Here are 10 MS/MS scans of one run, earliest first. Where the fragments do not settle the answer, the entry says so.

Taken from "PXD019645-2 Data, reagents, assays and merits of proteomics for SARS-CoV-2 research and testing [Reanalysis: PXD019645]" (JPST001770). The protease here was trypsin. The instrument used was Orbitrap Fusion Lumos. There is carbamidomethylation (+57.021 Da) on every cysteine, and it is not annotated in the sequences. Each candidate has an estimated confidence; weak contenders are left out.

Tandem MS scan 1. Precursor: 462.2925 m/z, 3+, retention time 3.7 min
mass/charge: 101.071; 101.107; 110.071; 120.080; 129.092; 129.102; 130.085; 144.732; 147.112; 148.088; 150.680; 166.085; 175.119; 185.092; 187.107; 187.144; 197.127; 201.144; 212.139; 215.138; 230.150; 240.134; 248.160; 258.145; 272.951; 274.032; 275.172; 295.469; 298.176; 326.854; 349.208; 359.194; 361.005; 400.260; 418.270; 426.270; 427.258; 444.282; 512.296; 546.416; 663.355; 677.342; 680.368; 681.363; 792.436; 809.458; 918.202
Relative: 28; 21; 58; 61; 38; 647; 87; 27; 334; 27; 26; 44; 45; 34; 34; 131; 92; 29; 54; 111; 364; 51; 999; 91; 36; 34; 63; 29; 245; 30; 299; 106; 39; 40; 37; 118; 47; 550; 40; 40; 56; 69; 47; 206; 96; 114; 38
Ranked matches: no reliable match

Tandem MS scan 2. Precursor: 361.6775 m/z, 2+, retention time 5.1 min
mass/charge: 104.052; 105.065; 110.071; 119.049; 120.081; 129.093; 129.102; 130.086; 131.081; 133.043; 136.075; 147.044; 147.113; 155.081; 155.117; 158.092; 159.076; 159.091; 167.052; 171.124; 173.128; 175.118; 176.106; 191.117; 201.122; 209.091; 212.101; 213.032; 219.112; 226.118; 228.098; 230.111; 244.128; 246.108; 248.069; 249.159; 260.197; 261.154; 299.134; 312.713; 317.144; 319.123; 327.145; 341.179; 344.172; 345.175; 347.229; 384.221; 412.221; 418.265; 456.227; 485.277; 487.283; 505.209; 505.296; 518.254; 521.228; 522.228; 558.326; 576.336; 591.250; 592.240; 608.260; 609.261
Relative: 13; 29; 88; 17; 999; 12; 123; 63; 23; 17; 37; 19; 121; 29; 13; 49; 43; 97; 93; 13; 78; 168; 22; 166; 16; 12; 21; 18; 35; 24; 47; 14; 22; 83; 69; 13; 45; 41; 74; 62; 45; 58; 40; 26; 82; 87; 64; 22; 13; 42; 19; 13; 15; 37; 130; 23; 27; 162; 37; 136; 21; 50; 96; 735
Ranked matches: unknown

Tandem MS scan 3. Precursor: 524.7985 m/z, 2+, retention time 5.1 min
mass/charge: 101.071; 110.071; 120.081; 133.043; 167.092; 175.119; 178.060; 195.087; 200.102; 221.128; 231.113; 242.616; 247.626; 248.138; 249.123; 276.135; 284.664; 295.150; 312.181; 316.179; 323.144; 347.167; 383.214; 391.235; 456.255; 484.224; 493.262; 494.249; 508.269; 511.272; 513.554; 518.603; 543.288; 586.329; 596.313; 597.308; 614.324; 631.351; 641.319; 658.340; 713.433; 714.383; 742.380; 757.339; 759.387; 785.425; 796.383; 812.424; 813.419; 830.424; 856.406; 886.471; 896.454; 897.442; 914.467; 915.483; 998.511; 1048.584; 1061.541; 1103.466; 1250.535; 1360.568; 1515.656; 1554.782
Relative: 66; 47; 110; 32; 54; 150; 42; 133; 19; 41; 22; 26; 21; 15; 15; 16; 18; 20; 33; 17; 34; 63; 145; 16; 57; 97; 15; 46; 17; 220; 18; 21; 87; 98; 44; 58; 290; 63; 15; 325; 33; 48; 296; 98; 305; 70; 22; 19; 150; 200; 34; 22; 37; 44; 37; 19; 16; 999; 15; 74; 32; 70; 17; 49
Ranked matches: not identified

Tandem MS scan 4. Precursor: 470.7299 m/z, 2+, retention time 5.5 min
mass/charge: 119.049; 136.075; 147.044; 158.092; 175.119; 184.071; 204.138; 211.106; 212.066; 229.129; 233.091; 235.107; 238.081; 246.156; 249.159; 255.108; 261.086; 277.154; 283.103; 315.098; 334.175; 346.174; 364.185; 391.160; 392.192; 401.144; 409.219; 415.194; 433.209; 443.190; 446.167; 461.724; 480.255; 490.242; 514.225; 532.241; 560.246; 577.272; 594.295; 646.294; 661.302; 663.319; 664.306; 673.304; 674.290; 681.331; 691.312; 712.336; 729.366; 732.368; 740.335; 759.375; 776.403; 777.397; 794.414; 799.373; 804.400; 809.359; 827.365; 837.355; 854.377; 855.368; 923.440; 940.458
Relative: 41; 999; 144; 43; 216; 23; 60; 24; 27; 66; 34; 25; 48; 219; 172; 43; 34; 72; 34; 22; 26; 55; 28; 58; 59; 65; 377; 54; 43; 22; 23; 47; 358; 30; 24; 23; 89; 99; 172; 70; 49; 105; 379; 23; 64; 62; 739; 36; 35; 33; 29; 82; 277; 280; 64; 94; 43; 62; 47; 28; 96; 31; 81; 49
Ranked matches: none found

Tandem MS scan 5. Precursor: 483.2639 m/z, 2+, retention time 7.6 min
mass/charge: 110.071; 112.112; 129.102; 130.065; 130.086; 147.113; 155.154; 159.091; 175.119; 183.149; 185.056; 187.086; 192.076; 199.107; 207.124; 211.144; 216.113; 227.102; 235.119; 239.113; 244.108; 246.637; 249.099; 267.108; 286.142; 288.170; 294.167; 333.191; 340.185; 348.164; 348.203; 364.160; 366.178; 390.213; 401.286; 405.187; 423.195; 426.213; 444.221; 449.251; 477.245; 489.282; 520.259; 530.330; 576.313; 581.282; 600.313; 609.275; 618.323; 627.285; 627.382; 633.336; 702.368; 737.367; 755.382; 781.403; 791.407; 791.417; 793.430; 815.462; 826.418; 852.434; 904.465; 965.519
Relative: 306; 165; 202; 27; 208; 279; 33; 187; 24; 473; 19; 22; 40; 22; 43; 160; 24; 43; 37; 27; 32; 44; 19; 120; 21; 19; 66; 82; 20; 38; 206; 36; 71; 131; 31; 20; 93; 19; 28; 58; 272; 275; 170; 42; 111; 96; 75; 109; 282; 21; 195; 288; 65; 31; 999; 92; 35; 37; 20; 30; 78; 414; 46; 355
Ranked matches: none found

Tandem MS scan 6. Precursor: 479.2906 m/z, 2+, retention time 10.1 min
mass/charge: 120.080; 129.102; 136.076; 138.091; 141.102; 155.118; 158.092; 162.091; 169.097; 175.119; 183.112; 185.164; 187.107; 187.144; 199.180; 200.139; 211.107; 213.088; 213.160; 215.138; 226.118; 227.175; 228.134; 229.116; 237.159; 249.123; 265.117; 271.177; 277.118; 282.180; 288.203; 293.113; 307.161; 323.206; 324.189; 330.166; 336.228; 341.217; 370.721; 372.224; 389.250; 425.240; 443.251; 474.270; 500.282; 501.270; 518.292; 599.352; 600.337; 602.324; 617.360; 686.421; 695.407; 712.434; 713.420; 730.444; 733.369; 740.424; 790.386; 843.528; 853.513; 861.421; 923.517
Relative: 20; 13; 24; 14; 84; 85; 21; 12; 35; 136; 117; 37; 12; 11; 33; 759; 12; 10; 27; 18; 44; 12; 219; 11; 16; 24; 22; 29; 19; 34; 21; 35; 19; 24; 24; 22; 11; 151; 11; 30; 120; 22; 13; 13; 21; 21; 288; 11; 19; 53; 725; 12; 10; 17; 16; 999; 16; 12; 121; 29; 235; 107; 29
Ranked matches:
- NLLVETIR (firm)
Molecular formula: C42H76N12O13
Monoisotopic mass: 956.5655 Da
Matched intensity: 75%
Order not fixed by the main ion series: none
Identified fragments: 158.092 -> y1-NH3+; 175.119 -> y1+; 185.164 -> internal LV-CO; 187.144 -> internal TI-CO; 199.180 -> internal LL-CO; 200.139 -> a2+; 211.107 -> b2-NH3+; 213.160 -> internal LV; 215.138 -> internal TI; 227.175 -> internal LL; 228.134 -> b2+; 229.116 -> internal VE; 271.177 -> y2-NH3+; 288.203 -> y2+; 323.206 -> b3-H2O+; 324.189 -> b3-NH3+; 330.166 -> internal VET; 341.217 -> b3+; 372.224 -> y3-NH3+; 389.250 -> y3+; 443.251 -> internal LVET; 500.282 -> y4-H2O+; 501.270 -> y4-NH3+; 518.292 -> y4+; 599.352 -> y5-H2O+; 600.337 -> y5-NH3+; 617.360 -> y5+; 712.434 -> y6-H2O+; 713.420 -> y6-NH3+; 730.444 -> y6+; 843.528 -> y7+

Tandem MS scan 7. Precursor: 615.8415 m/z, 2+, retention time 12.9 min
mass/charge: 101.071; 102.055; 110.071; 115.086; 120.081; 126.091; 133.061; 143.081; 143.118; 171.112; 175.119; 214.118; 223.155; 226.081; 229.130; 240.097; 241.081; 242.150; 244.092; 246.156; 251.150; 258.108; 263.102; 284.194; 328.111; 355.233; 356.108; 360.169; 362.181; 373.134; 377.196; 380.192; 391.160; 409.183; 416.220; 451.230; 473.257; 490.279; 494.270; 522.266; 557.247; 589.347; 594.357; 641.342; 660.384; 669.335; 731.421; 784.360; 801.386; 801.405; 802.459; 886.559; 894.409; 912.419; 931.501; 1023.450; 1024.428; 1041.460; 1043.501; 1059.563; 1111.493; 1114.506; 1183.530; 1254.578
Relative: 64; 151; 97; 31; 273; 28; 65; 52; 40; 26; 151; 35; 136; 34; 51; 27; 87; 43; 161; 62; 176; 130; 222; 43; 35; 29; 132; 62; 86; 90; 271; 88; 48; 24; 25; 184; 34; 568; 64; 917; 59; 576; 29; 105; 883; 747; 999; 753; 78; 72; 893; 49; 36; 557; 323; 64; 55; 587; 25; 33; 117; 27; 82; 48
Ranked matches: none found

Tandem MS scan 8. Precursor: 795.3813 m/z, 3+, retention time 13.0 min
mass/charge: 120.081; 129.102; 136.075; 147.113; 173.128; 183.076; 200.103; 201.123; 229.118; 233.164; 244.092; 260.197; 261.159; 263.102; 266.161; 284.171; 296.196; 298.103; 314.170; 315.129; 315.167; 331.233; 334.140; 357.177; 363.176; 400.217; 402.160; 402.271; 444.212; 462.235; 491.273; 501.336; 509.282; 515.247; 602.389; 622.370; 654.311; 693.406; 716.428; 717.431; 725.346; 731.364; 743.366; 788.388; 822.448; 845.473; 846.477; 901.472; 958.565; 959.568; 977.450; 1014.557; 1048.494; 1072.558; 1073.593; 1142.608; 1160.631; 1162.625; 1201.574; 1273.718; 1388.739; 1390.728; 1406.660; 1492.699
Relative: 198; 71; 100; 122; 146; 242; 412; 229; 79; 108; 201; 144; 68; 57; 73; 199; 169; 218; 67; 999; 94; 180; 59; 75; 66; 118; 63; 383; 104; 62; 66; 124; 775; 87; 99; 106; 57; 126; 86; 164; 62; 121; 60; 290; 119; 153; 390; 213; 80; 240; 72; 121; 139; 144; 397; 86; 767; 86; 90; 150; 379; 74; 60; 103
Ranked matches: no reliable match

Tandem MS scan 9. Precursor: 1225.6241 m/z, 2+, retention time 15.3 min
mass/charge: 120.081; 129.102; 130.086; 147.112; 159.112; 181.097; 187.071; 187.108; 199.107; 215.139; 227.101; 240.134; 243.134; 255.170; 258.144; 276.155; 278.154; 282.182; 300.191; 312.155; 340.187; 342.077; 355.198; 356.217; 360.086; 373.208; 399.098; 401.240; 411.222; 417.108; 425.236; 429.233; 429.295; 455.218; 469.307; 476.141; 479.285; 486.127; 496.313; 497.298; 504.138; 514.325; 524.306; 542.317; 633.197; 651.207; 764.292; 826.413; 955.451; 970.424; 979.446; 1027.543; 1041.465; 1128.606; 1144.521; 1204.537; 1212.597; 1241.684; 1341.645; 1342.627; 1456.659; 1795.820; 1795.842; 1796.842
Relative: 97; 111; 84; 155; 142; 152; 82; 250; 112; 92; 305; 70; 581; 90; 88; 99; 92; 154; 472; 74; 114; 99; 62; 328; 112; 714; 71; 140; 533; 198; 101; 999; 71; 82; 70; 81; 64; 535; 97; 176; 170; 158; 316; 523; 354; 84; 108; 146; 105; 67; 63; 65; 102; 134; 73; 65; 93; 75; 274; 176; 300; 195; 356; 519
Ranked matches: none found

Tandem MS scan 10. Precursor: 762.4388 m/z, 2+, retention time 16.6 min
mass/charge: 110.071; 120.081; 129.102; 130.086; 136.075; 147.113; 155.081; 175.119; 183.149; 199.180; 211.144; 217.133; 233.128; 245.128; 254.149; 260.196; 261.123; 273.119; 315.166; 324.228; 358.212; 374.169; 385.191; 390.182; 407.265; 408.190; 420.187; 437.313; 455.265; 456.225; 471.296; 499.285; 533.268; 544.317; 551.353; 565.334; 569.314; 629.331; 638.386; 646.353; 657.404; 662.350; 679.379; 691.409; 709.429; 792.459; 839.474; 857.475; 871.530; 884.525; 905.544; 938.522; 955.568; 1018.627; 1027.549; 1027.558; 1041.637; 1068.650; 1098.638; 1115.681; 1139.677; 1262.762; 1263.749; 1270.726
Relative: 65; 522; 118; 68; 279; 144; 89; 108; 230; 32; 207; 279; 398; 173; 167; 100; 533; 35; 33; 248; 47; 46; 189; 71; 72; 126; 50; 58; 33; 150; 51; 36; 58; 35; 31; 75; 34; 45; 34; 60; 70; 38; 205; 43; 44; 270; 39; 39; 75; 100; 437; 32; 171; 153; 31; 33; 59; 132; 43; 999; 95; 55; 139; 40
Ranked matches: no peptide assigned